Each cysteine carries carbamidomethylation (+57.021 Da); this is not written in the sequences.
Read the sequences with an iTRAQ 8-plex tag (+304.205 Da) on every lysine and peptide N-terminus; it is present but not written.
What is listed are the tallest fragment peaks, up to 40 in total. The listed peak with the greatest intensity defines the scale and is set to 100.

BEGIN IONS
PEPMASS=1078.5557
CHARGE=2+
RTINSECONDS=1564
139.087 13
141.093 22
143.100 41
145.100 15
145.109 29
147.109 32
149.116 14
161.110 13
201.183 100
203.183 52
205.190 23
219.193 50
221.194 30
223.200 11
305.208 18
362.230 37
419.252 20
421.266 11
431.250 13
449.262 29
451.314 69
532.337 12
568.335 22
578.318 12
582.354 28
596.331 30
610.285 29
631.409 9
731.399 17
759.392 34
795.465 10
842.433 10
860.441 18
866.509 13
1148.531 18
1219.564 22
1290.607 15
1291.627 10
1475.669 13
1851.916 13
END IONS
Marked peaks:
m/z 451.314: y1
m/z 582.354: y2
m/z 795.465: y4
m/z 866.509: y5
m/z 362.230: b1
m/z 449.262: b2
m/z 596.331: b3
m/z 759.392: b4
m/z 860.441: b5
m/z 1148.531: b7
m/z 1219.564: b8
m/z 1290.607: b9
m/z 1475.669: b11
m/z 431.250: b2-H2O
m/z 578.318: b3-H2O
m/z 842.433: b5-H2O
m/z 421.266: a2
m/z 568.335: a3
m/z 731.399: a4
m/z 305.208: tag ion
Best candidate: GSFYTCQAAANVMK
Conf.: very high
Alternatives: -
Modified residues: only the fixed ones
Calculated monoisotopic mass: 2155.1016 Da
Error: -2.2 ppm
Intensity explained: 45%
Bonds covered: 12 of 13
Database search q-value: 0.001
Precursor neutral mass: 2155.097 Da
Stretches of unproven order: C6-Q7

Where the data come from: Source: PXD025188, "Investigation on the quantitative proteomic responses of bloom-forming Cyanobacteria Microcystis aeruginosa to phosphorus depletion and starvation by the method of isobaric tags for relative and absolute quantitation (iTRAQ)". The sample material stems from Microcystis aeruginosa. The protease used was trypsin. The spectra come from Q Exactive HF, and fragmentation was by HCD.